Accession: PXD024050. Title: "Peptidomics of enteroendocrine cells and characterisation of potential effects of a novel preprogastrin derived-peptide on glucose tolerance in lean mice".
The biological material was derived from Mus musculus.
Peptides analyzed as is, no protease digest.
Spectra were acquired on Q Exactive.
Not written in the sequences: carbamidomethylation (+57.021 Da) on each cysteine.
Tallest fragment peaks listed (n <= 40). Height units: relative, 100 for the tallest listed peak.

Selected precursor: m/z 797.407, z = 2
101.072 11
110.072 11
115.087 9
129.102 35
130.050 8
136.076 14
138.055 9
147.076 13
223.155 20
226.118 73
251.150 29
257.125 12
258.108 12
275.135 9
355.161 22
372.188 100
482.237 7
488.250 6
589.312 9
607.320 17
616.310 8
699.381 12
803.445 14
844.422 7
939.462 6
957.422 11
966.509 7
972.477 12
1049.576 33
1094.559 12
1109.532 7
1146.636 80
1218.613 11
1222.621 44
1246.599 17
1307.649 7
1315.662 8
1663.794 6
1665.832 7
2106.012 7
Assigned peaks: 372.188 y3; 226.118 int(QP); 1222.621 b11; 251.150 b2; 355.161 y3-NH3; 223.155 a2; 1246.599 y11; 607.320 b6; 803.445 b8; 136.076 imm Y; 147.076 y1; 258.108 y2-NH3; 1094.559 b10; 257.125 y2-H2O; 110.072 imm H; 101.072 imm Q; 589.312 b6-H2O; 275.135 y2; 130.050 y1-NH3; 616.310 int(PVYQQ); 966.509 b9; 482.237 y4-H2O; 488.250 int(PVYQ)
Top candidate: HIPTSAPVYQQPQQ (very strong)
Molecular formula: C71H108N20O22
Backbone bonds with an ion: 9 of 13
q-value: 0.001
Taxon: Mus musculus
Observed mass: 1592.799 Da
Residues whose order the peaks leave open: H1-I2, T4-A6, P7-V8